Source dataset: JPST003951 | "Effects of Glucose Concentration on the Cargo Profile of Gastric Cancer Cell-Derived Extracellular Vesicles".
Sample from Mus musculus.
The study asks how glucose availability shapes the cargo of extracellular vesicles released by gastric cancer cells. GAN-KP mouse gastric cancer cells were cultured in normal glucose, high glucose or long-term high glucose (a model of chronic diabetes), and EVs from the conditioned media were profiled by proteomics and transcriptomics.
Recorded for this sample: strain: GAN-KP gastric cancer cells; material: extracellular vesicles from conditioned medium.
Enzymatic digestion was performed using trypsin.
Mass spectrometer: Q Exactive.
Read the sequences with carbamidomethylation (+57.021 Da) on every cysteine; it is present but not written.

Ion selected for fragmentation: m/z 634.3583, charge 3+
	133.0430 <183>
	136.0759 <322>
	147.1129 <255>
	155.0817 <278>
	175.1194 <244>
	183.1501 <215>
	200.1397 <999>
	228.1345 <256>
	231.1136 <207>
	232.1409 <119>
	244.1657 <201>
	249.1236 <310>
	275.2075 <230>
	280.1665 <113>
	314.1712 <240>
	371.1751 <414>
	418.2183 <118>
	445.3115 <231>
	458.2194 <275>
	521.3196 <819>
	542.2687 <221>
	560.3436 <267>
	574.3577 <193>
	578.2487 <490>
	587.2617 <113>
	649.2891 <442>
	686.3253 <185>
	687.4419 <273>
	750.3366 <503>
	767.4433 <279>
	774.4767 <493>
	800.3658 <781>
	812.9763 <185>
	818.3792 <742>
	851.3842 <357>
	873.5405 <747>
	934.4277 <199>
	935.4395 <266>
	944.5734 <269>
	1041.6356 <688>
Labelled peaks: 800.3658 b7-H2O, 873.5405 y8, 818.3792 b7, 249.1236 a2, 458.2194 b8²⁺, 687.4419 y6, 147.1129 y1, 314.1712 int. LEA, 445.3115 y4, 275.2075 y2, 574.3577 y5, 812.9763 y15²⁺, 686.3253 b6-H2O, 587.2617 b5-H2O
Peptide candidates:
1) EFGDRVNPLSVLEAVKK (confidence 98%)
Modified residues: none; Molecular formula: C85H141N23O26; Explained intensity: 35%; Protein match: Peroxiredoxin-like 2A (Prxl2a, Q9CYH2); Location: 191-207; Neutral mass: 1900.053 Da; Order not shown by the fragments: E1-F2, G3-N7, S10-V11, A14-V15
Probable co-eluting peptide: NIPGITLLNVSK, charge 2, m/z 634.89; its peaks: 228.1345 b2, 560.3436 y5, 774.4767 y7, 944.5734 y9, 1041.6356 y10